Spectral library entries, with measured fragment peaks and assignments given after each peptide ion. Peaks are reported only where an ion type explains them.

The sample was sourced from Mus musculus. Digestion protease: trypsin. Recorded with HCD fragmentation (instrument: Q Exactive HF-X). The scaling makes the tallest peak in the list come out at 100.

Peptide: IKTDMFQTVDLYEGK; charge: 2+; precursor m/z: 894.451
101.0716; 19% [immonium Q],
104.0534; 14% [immonium M],
129.1026; 100% [y1-H2O],
147.1132; 14% [y1],
204.1346; 24% [y2],
242.1860; 20% [b2],
329.1827; 26% [int QTV],
333.1775; 14% [y3],
496.2410; 12% [y4],
609.3257; 15% [y5],
724.3560; 12% [y6],
837.9054; 17% [y14++],
885.9445; 13% [prec-NH3++],
924.4653; 15% [y8],
1199.6017; 14% [y10],
1546.7161; 21% [y13]
Conf.: 99%

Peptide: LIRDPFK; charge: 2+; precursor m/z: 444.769
120.0812; 66% [immonium F],
129.1026; 33% [y1-H2O],
130.0866; 21% [y1-NH3],
147.1131; 41% [y1],
199.1808; 51% [a2],
227.1760; 16% [b2],
391.2342; 28% [y3],
498.3039; 55% [b4],
662.3624; 100% [y5],
742.4298; 11% [b6]
Conf.: 85%